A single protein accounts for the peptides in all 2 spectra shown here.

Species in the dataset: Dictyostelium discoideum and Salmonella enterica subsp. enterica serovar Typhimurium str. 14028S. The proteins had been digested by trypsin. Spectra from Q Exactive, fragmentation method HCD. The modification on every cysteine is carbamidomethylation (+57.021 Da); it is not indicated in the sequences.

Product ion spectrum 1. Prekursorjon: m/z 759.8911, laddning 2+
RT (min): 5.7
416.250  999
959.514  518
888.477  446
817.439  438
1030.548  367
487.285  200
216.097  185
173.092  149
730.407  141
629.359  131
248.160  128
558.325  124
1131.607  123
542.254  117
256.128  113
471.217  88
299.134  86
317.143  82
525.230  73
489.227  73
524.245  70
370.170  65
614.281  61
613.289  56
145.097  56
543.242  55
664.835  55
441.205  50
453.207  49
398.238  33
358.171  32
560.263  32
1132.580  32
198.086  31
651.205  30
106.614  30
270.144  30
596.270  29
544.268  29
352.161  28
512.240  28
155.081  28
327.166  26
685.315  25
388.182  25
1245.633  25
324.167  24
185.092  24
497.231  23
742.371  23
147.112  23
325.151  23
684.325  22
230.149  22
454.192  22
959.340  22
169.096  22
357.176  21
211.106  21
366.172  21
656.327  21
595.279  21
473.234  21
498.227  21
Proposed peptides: {"ATTNTAAASTAAAPATK": 0.99}
Peak identities:
ion	m/z
y1 +K	147.112
y2 +T	248.160
y4 +PA	416.250
y5 +A	487.285
y6 +A	558.325
y7 +A	629.359
y8 +T	730.407
y9 +S	817.439
y10 +A	888.477
y11 +A	959.514
y12 +A	1030.548
y13 +T	1131.607
y14 +N	1245.633
b2 +AT	173.092
b4 +TN	388.182
b5 +T	489.227
b6 +A	560.263
y2-H2O	230.149
y4-H2O	398.238
y15-H2O^2	664.835
b2-H2O	155.081
b3-H2O	256.128
b4-H2O	370.170
b5-H2O	471.217
b6-H2O	542.254
b6-NH3	543.242
b7-H2O	613.289
b7-NH3	614.281
b8-H2O	684.325
b8-NH3	685.315
a2	145.097
internal-AP	169.096
internal-TN-H2O	198.086
internal-TN	216.097
internal-PAT	270.144
internal-TTN-H2O	299.134
internal-TTN	317.143
internal-NTAA	358.171

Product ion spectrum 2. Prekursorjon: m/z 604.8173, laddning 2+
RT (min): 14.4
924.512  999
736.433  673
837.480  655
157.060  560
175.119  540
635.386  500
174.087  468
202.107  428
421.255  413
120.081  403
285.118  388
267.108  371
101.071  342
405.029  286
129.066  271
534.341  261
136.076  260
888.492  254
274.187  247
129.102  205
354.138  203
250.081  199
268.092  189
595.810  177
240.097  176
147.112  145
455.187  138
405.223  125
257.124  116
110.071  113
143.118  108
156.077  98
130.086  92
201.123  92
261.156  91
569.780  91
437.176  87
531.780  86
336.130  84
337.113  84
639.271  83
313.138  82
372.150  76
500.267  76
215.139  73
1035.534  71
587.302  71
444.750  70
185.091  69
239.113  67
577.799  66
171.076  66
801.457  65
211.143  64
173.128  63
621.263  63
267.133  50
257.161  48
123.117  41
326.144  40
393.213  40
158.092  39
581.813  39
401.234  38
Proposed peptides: {"[Formyl]-QQSTTTLFVR": 0.90}
Peak identities:
ion	m/z
y1 +R	175.119
y2 +V	274.187
y3 +F	421.255
y4 +L	534.341
y5 +T	635.386
y6 +T	736.433
y7 +T	837.480
y8 +S	924.512
b1 +[Formyl]-Q	157.060
b2 +Q	285.118
b3 +S	372.150
y1-NH3	158.092
y2-NH3	257.161
b2-H2O	267.108
b2-NH3	268.092
b3-H2O	354.138
b4-H2O	455.187
a1	129.066
a2	257.124
p-H2O^2	595.810
internal-TL	215.139
imm. Q	101.071
imm. F	120.081

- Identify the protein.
  RNA-binding region RNP-1 domain-containing protein (DDB_G0284167, Q54Q30, Dictyostelium discoideum).

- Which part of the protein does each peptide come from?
  ATTNTAAASTAAAPATK (162-178), QQSTTTLFVR (196-205).

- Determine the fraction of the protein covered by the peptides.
  27 of 293 residues covered (9%).